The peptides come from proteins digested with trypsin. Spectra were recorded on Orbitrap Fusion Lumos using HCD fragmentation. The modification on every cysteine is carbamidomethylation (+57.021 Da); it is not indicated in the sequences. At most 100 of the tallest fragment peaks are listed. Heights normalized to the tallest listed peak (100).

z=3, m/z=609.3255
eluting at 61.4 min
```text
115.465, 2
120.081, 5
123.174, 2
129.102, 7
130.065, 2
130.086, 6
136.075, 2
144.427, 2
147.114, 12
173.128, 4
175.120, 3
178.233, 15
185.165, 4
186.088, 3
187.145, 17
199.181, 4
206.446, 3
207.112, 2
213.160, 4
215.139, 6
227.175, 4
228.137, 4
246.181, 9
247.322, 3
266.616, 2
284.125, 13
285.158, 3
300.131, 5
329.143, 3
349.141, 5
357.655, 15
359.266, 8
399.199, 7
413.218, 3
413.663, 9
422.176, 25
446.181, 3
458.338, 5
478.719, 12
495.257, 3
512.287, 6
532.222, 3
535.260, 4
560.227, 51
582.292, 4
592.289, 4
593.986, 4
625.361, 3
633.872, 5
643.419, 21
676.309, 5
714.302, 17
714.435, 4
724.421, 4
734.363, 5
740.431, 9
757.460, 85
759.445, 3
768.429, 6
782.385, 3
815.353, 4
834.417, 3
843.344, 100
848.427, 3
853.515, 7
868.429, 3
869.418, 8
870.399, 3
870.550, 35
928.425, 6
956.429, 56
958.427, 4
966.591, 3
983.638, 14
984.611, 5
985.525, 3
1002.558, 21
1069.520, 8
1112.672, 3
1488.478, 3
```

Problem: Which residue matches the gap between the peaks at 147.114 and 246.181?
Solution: The residue mass of valine (V) is 99.068, which matches the gap of 99.067.

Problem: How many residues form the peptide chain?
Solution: The peptide has 16 residues.

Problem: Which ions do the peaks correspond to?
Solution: 147.114 is y1, 246.181 is y2, 359.266 is y3, 458.338 is y4, 643.419 is y6, 757.460 is y7, 870.550 is y8, 983.638 is y9, 1112.672 is y10, 633.872 is y12(2+), 446.181 is b3, 560.227 is b4, 329.143 is b5(2+), 714.302 is b6, 357.655 is b6(2+), 843.344 is b7, 422.176 is b7(2+), 956.429 is b8, 478.719 is b8(2+), 1069.520 is b9, 535.260 is b9(2+), 592.289 is b10(2+), 734.363 is b13(2+), 129.102 is y1-18, 130.086 is y1-17, 740.431 is y7-17, 853.515 is y8-17, 966.591 is y9-17, 625.361 is y12-17(2+), 349.141 is b6-17(2+), 413.663 is b7-17(2+), 676.309 is b12-17(2+), 782.385 is b14-17(2+), 815.353 is a7, 185.165 is internal-VI-28, 186.088 is internal-GQ, 199.181 is internal-LL-28, 213.160 is internal-VI, 227.175 is internal-LL, 228.137 is internal-LN, 284.125 is internal-PGE, 285.158 is internal-LNG, 300.131 is internal-NGQ, 399.199 is internal-NGQV, 413.218 is internal-LNGQ

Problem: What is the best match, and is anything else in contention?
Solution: RCENPGELLNGQVIVK (99%)

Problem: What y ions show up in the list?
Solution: y1, y2, y3, y4, y6, y7, y8, y9, y10 and y12.

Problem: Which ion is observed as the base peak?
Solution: The ion at m/z 843.344 is b7, corresponding to the first 7 residues (RCENPGE), charge 1+.

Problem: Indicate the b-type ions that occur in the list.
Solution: b3, b4, b5, b6, b7, b8, b9, b10 and b13.

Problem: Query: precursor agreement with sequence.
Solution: Error in ppm: +1.7 (calculated m/z 609.3245).